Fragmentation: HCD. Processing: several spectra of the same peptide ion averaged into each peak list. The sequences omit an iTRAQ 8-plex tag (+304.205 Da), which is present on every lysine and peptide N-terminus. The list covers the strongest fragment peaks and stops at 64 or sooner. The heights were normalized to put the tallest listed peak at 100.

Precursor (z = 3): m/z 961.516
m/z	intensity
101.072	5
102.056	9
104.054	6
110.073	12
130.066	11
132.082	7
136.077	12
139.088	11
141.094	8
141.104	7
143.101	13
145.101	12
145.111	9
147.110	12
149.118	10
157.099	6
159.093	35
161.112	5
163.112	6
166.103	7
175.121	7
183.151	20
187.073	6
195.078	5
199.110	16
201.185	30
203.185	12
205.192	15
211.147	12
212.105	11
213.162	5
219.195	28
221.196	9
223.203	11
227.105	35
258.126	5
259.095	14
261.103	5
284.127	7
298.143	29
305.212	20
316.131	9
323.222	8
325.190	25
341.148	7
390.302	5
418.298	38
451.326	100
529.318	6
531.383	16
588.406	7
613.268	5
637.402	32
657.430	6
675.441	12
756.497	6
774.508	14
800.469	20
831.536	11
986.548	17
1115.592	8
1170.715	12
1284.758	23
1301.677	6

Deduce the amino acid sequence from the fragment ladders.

From precursor m/z 961.516 and charge 3+, the neutral mass comes to 2881.526 Da.

y series, read from the C-terminus, beginning at water plus a proton (19.018):
y1 451.326: +432.308 = K(+304.21)
y2 637.402: +186.076 = W
y3 800.469: +163.067 = Y
y4 986.548: +186.079 = W
y5 1115.592: +129.044 = E
y6 1301.677: +186.085 = W
Final y -> MH+: 1580.86 = residues left unassigned

b series | from N-terminus | start H+ (1.007):
b1 418.298: +417.291 = L/I with the terminal +304.21
b2 531.383: +113.085 = L/I
b3 588.406: +57.023 = G
b4 675.441: +87.035 = S
b5 774.508: +99.067 = V
b6 831.536: +57.028 = G
b? 1170.715: +339.179 = residues left unassigned
b? 1284.758: +114.043 = N

Given the precursor mass, the b ion at 1284.758 and the y ion at 1301.677 break bonds that are 297.11 apart: residues left unassigned

The steps fix LLGSVG{339.179}N{297.11}WEWYWK, where a mass stands for residues that they leave open. Read L as L or I.

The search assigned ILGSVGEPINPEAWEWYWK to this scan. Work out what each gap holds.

EPI weighs 339.179, for the gap of 339.179.
PEA weighs 297.132, for the gap of 297.11.
Peptide mass: 2881.526 Da (calculated).

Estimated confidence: 0.99
Fragment ions: imm E (102.06), imm Y (136.08), int. VG (157.10), imm W (159.09), int. PI-CO (183.15), int. GE (187.07), int. EP-CO (199.11), int. PI (211.15), int. NP (212.11), int. EP (227.11), int. AW (258.13), int. GEP (284.13), int. PEA (298.14), whole tag (305.21), int. WE (316.13), int. PIN (325.19), int. NPE (341.15), a1 (390.30), b1 (418.30), y1 (451.33), b2 (531.38), b3 (588.41), int. PEAWE (613.27), y2 (637.40), b4-H2O (657.43), b4 (675.44), b5-H2O (756.50), b5 (774.51), y3 (800.47), b6 (831.54), y4 (986.55), y5 (1115.59), b9 (1170.72), b10 (1284.76), y6 (1301.68)